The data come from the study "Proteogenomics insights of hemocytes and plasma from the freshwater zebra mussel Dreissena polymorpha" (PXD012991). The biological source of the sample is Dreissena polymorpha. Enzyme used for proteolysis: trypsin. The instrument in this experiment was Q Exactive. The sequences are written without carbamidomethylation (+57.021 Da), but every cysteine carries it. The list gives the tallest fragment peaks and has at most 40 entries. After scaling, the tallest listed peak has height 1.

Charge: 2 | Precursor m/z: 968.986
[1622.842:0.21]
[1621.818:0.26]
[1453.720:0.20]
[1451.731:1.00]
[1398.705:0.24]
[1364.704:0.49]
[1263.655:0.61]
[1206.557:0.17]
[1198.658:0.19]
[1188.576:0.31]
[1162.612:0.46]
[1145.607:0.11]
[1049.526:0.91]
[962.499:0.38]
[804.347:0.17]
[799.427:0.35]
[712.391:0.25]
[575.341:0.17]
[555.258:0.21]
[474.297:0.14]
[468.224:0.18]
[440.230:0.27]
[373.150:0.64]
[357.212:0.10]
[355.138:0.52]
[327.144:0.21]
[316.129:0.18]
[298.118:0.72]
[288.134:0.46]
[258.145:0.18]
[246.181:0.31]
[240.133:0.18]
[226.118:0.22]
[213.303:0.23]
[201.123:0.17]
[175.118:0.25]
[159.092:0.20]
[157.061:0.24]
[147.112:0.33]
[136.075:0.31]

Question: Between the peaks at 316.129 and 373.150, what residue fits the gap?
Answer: The peaks are 57.021 apart, matching glycine (G) with residue mass 57.021.

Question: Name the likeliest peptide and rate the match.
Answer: EWGLSTTLSYSHTVEVK 0.99

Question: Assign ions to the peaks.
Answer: {"immonium Y": 136.075, "y1": 147.112, "immonium W": 159.092, "int. LS": 201.123, "int. GLS-H2O": 240.133, "y2": 246.181, "int. GLS": 258.145, "a2": 288.134, "b2-H2O": 298.118, "b2": 316.129, "b3-H2O": 355.138, "y3-H2O": 357.212, "b3": 373.150, "b4-H2O": 468.224, "y4": 474.297, "b5-H2O": 555.258, "y5": 575.341, "y6": 712.391, "y7": 799.427, "y8": 962.499, "y9": 1049.526, "y10": 1162.612, "y11": 1263.655, "y12": 1364.704, "y13": 1451.731, "y15": 1621.818}

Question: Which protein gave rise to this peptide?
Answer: Jacalin-type lectin domain-containing protein (DPMN_031971, A0A9D4RJL3), residues 244 to 260; the same sequence is also encoded elsewhere (other genes: 2).